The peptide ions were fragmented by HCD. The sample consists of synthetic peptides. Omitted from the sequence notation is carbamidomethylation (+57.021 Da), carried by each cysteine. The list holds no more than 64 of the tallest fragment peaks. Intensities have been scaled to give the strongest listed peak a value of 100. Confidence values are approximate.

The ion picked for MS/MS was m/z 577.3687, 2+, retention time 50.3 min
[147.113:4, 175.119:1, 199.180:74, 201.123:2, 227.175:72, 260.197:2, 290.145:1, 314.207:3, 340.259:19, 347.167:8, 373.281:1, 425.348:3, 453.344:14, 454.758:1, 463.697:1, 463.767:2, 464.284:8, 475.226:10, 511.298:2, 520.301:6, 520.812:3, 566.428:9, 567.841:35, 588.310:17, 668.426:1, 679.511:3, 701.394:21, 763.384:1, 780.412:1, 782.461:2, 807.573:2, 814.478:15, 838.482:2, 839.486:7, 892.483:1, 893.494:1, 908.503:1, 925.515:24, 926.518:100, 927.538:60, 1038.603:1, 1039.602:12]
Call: IILILLQGDR [0.99]
Molecular formula: C53H96N14O14
Calculated mass: 1152.7230 Da
Precursor error: -0.2 ppm
Share of listed intensity explained: 50%
Bonds covered: 8 of 9
Residues the ladder does not order: none
Labelled peaks: 175.119 is y1; 290.145 is y2; 347.167 is y3; 475.226 is y4; 588.310 is y5; 701.394 is y6; 814.478 is y7; 464.284 is y8^2+; 227.175 is b2; 340.259 is b3; 453.344 is b4; 566.428 is b5; 679.511 is b6; 807.573 is b7; 199.180 is a2; 425.348 is a4